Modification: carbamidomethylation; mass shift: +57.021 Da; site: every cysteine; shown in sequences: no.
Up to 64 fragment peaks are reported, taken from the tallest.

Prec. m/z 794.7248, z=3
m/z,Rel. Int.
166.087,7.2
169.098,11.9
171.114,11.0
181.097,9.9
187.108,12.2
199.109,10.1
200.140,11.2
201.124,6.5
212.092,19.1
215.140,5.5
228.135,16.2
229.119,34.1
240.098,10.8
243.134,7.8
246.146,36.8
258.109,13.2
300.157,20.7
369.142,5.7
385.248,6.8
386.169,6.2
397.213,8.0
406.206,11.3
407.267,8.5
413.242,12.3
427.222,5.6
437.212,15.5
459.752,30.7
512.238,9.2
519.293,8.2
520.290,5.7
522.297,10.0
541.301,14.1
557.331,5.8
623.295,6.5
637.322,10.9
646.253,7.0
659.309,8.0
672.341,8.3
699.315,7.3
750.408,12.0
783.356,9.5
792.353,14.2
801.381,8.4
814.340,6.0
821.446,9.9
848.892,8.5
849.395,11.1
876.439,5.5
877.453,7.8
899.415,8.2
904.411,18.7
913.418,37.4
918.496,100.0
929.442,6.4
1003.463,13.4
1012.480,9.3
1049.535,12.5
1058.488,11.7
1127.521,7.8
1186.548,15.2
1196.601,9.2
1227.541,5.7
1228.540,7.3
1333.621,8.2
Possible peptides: {"EGIHWEFIDFGHDLEPTINL": "99%"}
Formula: C111H156N26O33
Theoretical neutral mass: 2381.1328 Da
Precursor mass error: +8.3 ppm
Cleavages seen: 10 of 19
Source protein: Uncharacterized protein (NEMVEDRAFT_v1g93924, A7RUG0)
Protein positions: 501-520
Protein's organism: Nematostella vectensis
Observed mass: 2381.153 Da
Residues whose order the peaks leave open: E1-I3, E6-F7, F10-D13, P16-I18, N19-L20
Interpreted peaks:
- 228.135: y2-H2O
- 229.119: y2-NH3
- 246.146: y2
- 300.157: b3
- 437.212: b4
- 557.331: y5
- 623.295: b5
- 783.356: b13-H2O^2
- 792.353: b13^2
- 848.892: b14^2
- 849.395: b14^2 iso1
- 899.415: b7
- 904.411: b15-H2O^2
- 913.418: b15^2
- 1003.463: b17-H2O^2
- 1012.480: b8
- 1127.521: b9

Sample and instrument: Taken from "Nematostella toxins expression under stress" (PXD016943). In terms of species, the sample is from Nematostella vectensis. Protease: trypsin. Acquisition: HCD on Q Exactive.